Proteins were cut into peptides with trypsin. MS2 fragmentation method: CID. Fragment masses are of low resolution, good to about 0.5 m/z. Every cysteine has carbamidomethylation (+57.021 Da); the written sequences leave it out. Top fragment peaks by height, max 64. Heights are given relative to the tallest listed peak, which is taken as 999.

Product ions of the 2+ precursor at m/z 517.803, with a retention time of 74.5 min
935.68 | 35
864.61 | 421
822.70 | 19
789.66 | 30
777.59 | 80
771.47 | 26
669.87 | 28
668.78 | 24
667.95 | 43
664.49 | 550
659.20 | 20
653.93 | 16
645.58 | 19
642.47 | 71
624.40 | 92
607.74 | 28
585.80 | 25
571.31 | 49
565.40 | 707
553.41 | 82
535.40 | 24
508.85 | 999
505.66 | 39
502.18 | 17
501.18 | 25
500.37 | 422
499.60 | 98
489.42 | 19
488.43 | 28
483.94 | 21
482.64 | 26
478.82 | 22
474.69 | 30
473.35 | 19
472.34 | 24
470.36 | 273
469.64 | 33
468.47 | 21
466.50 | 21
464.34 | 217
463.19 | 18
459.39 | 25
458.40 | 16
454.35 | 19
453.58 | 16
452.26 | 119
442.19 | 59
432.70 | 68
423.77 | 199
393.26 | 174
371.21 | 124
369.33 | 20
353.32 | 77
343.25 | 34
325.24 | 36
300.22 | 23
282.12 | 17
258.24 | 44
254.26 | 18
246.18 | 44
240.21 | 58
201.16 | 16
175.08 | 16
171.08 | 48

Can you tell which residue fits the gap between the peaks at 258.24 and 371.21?
A residue mass of 113.08, that of leucine or isoleucine (L/I), matches the observed gap of 112.97.

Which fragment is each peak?
parent-H2O++ = 508.85, y5 = 565.40, y6 = 664.49, y8 = 864.61, b5 = 470.36, y4 = 464.34, y8-H2O++ = 423.77, y3 = 393.26, b4 = 371.21, b5-H2O = 452.26, b7-H2O = 624.40, b6-H2O = 553.41, y7 = 777.59, b4-H2O = 353.32, b7 = 642.47, b3-H2O = 240.21, b6 = 571.31, b2 = 171.08, b3 = 258.24, y2 = 246.18, y9 = 935.68, a4 = 343.25, b8 = 789.66, b8-H2O = 771.47, y9++ = 468.47

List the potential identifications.
* VASLVTAFAR - 99%